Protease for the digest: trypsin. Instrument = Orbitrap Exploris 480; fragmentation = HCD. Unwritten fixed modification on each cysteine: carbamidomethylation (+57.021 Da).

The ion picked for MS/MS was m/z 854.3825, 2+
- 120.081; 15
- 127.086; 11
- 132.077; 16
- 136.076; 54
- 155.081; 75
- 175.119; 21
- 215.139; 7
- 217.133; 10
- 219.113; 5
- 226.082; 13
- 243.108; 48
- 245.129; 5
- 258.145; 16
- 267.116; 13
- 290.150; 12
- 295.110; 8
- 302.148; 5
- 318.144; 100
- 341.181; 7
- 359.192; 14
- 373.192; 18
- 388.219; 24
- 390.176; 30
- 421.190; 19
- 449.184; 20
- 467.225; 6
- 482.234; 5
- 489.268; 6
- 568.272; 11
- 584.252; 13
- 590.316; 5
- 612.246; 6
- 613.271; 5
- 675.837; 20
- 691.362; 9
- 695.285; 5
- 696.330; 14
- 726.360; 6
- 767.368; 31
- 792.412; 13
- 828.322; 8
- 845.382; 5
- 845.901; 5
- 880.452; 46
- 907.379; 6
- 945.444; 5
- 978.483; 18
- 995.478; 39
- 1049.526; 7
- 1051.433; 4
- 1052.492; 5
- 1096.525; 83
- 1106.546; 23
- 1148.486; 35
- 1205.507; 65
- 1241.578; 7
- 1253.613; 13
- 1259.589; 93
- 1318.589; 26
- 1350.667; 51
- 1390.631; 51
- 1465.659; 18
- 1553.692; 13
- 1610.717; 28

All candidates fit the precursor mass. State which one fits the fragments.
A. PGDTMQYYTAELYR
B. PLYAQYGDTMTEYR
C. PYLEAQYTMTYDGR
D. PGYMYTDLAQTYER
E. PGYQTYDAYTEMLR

The answer is D. Matching the b and y ions to the spectrum gives 4 for A, 4 for B, 3 for C, 17 for D and 6 for E.

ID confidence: 0.90
Fragment matches:
127.086 a2
136.076 imm(Y)
155.081 b2
175.119 y1
267.116 int. YM-CO
290.150 a3
295.110 int. YM
318.144 b3
421.190 a4
449.184 b4
467.225 y3
568.272 y4
584.252 a5
612.246 b5
695.285 b6-H2O
696.330 y5
767.368 y6
828.322 b7
845.382 p-H2O++
880.452 y7
995.478 y8
1096.525 y9
1241.578 y10-H2O
1259.589 y10
1390.631 y11
1553.692 y12
1610.717 y13